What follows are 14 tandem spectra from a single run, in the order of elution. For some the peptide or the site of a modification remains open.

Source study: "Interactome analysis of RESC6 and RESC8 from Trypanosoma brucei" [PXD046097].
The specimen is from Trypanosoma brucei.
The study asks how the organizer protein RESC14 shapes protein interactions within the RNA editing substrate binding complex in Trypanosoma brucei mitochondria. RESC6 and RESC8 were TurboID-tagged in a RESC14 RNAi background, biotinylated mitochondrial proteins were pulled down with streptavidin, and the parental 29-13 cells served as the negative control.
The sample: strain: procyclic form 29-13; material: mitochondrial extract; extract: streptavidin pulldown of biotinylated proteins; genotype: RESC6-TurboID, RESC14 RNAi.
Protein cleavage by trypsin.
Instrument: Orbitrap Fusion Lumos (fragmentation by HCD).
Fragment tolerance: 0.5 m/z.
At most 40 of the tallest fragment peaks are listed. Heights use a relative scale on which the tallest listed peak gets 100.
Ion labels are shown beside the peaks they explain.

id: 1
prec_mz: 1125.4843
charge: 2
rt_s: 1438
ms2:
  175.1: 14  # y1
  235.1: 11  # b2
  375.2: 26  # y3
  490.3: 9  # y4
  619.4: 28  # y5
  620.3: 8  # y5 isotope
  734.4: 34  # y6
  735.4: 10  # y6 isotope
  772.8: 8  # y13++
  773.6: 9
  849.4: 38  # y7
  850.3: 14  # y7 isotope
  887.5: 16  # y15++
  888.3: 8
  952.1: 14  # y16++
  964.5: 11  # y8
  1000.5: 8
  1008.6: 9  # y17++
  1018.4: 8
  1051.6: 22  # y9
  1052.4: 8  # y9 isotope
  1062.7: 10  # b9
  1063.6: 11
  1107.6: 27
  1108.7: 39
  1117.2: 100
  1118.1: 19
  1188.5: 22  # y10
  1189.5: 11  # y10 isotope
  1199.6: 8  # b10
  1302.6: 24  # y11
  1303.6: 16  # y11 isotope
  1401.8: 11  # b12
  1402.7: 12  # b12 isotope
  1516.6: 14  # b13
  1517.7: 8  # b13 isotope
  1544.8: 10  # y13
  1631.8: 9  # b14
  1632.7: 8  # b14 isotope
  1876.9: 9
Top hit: YAIENDNKNHSDN[Deamidated]DEDVTR (98%)
Monoisotopic mass: 2248.9469 Da
Precursor neutral mass: 2248.954 Da

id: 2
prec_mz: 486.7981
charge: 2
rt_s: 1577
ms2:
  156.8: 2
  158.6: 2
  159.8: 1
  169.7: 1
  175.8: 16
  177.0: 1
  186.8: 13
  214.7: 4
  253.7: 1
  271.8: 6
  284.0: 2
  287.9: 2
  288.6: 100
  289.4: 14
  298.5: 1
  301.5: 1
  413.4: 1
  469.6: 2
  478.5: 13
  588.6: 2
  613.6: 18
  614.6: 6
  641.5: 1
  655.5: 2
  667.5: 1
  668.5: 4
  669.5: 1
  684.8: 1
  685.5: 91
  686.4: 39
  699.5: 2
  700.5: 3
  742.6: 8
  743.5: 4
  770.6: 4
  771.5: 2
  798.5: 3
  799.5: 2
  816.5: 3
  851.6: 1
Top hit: unknown
Precursor neutral mass: 971.582 Da

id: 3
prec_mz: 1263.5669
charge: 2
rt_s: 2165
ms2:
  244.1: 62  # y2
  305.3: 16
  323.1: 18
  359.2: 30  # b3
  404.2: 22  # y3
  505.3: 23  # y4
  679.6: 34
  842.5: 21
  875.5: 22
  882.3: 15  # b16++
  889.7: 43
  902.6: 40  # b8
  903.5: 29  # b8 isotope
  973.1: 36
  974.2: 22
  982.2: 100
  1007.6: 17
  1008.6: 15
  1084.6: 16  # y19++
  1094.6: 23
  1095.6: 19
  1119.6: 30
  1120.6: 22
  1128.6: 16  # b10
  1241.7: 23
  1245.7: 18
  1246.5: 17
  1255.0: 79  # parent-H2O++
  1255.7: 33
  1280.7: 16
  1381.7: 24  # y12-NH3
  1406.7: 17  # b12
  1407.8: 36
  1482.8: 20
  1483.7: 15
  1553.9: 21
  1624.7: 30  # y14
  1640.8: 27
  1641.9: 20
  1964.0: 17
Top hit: TTRPPYSVPEYDGN[Deamidated]NAEETC[Carbamidomethyl]PK (45%) or TTRPPYSVPEYDGNN[Deamidated]AEETC[Carbamidomethyl]PK (20%) or TTRPPYSVPEYDGNNAEETC[Carbamidomethyl]PK at M+1 (10%)
Precursor neutral mass: 2525.119 Da

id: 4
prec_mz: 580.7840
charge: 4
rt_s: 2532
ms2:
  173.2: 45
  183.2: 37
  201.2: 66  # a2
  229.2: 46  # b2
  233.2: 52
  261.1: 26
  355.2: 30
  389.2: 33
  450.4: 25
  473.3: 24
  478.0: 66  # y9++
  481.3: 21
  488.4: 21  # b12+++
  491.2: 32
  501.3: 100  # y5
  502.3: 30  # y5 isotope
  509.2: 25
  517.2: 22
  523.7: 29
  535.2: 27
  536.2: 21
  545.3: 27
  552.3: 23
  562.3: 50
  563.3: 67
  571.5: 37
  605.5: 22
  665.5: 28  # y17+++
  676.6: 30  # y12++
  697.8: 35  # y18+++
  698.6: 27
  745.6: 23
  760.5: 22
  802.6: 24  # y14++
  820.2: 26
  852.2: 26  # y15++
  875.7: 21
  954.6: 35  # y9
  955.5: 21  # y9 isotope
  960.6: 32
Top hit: IDPYQVDHLM[Oxidation]HPNLEPGAEK at M+1 (50%)
Precursor neutral mass: 2319.107 Da (M+1 peak)

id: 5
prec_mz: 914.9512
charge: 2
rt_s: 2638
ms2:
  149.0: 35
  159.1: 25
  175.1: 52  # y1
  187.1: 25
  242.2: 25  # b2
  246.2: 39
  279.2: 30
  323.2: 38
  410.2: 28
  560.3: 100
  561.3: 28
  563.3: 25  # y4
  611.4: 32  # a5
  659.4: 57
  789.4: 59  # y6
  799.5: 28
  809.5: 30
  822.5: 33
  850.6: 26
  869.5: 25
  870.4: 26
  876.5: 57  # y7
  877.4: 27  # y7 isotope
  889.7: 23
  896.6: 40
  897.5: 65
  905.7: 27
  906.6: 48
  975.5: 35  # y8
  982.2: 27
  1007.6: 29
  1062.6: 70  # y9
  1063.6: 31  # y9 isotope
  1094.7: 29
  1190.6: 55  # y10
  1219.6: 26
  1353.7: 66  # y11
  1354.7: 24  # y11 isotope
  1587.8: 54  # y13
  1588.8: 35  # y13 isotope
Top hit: KLSFYQSVSPEQMQ[Deamidated]R (65%) or KLSFYQSVSPEQ[Deamidated]MQR (30%)
The doubt is over which residue is modified.
Precursor neutral mass: 1827.888 Da

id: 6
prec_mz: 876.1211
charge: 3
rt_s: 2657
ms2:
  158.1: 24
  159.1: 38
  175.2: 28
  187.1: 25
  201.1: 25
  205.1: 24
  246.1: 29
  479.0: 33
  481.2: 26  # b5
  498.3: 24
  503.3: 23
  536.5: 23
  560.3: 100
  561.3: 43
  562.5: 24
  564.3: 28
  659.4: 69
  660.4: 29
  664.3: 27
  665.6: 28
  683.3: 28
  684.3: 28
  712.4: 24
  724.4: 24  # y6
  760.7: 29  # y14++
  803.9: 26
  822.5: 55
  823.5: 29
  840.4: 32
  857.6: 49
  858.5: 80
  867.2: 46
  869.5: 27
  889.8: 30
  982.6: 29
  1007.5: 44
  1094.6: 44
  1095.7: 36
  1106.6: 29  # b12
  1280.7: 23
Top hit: GHGTQIGGLGDIPLDVEGGKPTQHNK at M+1 (35%) or VSAIATPGFATC[Carbamidomethyl]KILSSVSSSGNDKK at M+1 (5%)
Different peptides fit this precursor.
Precursor neutral mass: 2625.341 Da (M+1 peak)

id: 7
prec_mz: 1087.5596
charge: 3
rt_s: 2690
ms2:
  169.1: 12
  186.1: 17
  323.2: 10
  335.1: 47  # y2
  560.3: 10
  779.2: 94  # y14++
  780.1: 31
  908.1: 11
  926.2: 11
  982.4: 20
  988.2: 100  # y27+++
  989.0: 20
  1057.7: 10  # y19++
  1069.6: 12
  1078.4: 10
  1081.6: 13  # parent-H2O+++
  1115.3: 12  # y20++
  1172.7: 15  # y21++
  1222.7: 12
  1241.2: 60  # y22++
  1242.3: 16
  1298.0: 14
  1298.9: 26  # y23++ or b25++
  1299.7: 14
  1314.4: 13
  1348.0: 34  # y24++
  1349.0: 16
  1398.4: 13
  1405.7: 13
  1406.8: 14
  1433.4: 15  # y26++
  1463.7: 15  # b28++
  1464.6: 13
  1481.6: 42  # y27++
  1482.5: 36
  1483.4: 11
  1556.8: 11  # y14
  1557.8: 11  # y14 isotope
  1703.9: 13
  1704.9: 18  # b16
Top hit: LGKPAVVDHDN[Deamidated]ITVEDPNRVGLNAATLDC[Carbamidomethyl]R (15%) or LGKPAVVDHDNITVEDPN[Deamidated]RVGLNAATLDC[Carbamidomethyl]R (15%) or LGKPAVVDHDNITVEDPNRVGLN[Deamidated]AATLDC[Carbamidomethyl]R (10%)
The doubt is over which residue is modified.
Precursor neutral mass: 3259.657 Da

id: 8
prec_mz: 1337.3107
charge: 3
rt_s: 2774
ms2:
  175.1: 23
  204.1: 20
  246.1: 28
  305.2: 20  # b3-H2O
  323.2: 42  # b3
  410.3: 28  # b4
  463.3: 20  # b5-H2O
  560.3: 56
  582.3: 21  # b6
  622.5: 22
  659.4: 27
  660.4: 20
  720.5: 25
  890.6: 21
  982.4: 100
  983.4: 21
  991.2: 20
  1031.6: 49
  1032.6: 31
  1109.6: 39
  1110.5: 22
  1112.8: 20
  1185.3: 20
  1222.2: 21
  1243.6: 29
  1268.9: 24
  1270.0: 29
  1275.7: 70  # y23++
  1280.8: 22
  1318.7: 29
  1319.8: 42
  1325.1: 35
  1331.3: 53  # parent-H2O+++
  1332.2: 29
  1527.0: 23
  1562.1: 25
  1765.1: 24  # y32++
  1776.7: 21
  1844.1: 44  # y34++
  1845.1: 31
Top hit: NAHSATTWSGQYVGGAEARINTQWLLTSGTTEANAW[Dioxidation]K (15%) or NAHSATTWSGQYVGGAEARINTQW[Dioxidation]LLTSGTTEANAWK (10%) or NAHSATTW[Dioxidation]SGQYVGGAEARINTQWLLTSGTTEANAWK (5%)
The doubt is over which residue is modified.
Precursor neutral mass: 4008.910 Da

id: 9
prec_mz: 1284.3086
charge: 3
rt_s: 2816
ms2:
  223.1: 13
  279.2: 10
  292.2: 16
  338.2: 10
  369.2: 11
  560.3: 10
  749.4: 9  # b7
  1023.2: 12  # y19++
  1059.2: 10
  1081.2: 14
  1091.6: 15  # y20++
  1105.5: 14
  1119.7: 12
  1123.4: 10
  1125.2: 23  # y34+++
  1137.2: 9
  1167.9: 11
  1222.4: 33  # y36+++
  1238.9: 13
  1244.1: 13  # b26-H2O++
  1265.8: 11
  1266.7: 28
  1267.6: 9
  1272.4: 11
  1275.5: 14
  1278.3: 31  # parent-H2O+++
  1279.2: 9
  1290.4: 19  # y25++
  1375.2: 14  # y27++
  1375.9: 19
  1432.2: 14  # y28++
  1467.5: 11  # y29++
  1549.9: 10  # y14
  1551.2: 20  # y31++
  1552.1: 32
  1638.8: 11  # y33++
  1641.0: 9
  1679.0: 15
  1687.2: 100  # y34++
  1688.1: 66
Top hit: ADYKPSSPAALGLGGIAVHSSPSHGFVQNAAESQQQSR at M+1 (40%) or ADYKPSSPAALGLGGIAVHSSPSHGFVQNAAESQQQ[Deamidated]SR (10%) or ADYKPSSPAALGLGGIAVHSSPSHGFVQNAAESQQ[Deamidated]QSR (10%) or ADYKPSSPAALGLGGIAVHSSPSHGFVQN[Deamidated]AAESQQQSR (10%)
Precursor neutral mass: 3849.904 Da (M+1 peak)

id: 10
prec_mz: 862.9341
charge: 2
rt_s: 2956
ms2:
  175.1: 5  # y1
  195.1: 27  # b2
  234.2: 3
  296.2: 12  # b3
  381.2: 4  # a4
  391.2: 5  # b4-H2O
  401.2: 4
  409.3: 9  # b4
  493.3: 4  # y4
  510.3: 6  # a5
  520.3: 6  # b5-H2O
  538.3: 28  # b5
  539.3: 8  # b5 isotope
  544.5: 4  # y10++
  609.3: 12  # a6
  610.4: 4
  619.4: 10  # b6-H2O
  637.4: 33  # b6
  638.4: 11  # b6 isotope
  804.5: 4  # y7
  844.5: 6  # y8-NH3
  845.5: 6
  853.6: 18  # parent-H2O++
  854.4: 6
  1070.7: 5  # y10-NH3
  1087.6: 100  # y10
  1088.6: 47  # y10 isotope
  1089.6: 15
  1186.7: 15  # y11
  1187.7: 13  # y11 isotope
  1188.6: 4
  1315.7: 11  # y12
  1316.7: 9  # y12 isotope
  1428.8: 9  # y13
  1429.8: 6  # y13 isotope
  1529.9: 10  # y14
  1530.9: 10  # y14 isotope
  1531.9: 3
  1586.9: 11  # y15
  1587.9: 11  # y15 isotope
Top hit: HGTLEVPEGPTLNFGR at M+1 (50%)
Precursor neutral mass: 1723.854 Da (M+1 peak)

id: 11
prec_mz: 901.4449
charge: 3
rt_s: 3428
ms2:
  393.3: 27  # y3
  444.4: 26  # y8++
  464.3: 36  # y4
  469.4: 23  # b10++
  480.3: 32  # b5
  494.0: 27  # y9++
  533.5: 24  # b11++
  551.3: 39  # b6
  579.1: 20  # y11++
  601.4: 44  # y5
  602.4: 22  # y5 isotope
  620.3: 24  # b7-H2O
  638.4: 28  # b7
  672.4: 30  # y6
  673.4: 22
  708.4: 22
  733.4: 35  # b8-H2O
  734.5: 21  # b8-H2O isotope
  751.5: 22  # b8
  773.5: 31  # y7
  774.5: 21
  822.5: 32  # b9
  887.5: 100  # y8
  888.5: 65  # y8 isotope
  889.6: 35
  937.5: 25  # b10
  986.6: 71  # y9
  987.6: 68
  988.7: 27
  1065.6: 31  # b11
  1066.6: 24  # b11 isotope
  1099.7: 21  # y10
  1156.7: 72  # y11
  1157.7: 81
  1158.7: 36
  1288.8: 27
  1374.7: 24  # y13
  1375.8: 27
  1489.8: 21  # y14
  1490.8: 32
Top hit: LASHAASIADQFDAM[Oxidation]GLVNTAHAFAR at M+1 (85%)
Monoisotopic mass: 2700.3078 Da
Precursor neutral mass: 2701.313 Da (M+1 peak)

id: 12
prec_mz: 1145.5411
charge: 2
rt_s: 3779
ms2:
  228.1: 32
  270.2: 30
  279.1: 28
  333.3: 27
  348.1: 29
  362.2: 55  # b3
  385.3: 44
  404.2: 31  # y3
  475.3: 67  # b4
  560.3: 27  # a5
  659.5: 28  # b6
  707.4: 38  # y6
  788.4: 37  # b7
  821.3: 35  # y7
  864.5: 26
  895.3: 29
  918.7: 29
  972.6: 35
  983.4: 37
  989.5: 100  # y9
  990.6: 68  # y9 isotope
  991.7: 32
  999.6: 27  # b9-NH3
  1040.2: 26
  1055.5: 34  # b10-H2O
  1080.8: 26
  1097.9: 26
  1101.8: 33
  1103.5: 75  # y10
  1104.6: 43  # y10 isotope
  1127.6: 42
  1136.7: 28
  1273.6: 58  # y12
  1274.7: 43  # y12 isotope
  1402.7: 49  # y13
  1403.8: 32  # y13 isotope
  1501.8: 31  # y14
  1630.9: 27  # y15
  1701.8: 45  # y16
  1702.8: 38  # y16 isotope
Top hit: C[Carbamidomethyl]SNLLAEVEGLNPANSTDQEK at M+1 (99%)
Monoisotopic mass: 2288.0591 Da
Precursor neutral mass: 2289.068 Da (M+1 peak)

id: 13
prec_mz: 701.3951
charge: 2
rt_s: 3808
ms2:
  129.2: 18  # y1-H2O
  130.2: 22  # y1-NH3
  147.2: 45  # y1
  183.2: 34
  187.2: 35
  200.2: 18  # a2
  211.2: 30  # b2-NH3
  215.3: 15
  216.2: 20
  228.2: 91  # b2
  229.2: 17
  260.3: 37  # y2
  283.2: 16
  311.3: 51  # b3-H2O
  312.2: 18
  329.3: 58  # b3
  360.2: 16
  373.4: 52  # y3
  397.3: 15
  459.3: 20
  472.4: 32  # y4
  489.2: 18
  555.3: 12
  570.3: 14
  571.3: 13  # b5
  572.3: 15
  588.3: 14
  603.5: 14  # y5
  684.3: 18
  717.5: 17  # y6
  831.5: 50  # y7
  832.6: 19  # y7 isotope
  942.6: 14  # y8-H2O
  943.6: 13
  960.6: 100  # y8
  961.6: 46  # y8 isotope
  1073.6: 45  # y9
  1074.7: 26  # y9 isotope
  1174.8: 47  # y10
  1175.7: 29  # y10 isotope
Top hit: LNTLENNMVLLK (99%)
Monoisotopic mass: 1400.7697 Da
Precursor neutral mass: 1400.776 Da

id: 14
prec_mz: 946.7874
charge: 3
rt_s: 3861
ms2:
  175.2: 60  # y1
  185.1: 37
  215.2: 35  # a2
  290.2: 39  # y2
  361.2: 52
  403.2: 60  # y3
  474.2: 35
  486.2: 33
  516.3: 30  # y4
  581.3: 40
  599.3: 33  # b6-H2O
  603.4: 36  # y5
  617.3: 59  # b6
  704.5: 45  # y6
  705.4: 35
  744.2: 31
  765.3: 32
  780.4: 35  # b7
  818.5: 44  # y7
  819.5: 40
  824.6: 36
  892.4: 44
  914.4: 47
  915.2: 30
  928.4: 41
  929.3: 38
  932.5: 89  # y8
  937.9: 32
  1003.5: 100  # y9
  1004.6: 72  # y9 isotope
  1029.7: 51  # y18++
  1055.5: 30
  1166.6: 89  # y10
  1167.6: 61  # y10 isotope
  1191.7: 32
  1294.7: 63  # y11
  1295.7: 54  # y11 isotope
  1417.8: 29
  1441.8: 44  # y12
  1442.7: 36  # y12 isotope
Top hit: ELTTTAYPDGSM[Oxidation]LFQYANNTSILDR at M+1 (95%)
Monoisotopic mass: 2836.3225 Da
Precursor neutral mass: 2837.340 Da (M+1 peak)